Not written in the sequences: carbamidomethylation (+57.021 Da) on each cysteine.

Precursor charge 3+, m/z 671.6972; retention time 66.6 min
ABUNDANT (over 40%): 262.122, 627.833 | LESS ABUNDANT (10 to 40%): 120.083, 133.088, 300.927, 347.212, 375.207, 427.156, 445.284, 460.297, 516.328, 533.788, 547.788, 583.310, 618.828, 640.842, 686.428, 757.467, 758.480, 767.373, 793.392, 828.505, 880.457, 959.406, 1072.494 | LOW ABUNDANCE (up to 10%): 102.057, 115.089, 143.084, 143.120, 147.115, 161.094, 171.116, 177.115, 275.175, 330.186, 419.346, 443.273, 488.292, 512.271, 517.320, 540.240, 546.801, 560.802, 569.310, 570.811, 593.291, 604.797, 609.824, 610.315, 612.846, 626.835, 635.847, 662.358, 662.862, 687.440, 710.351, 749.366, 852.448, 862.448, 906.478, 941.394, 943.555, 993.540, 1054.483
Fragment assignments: 102.057 (E immonium), 115.089 (a2), 143.084 (b2), 147.115 (y1), 275.175 (y2), 445.284 (y4), 686.428 (y7), 757.467 (y8), 828.505 (y9), 941.394 (b10-H2O), 959.406 (b10), 1054.483 (b11-H2O), 1072.494 (b11)
Assignment: AAGETDDLGELLAAGLAGIQK [90%]
Mods: none | Monoisotopic mass: 2012.0426 Da | Share of listed intensity explained: 17% | Backbone bonds with an ion: 9 of 20 | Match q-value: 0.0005 | Source protein: phosphoenolpyruvate--glycerone phosphotransferase (dhaL, A0A2R8A430) | Location: 92-112 | Organism: Carnobacterium divergens | Neutral mass: 2012.070 Da | Order not fixed by the main ion series: G3-E10, G15-A17, G18-I19

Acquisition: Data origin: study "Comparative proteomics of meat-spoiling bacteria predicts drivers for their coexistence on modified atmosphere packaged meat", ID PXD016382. Conditions of this sample: material: bacterial cells; medium: meat simulation medium; time: exponential growth phase. Enzyme: trypsin. Instrument = Q Exactive HF-X; fragmentation = HCD.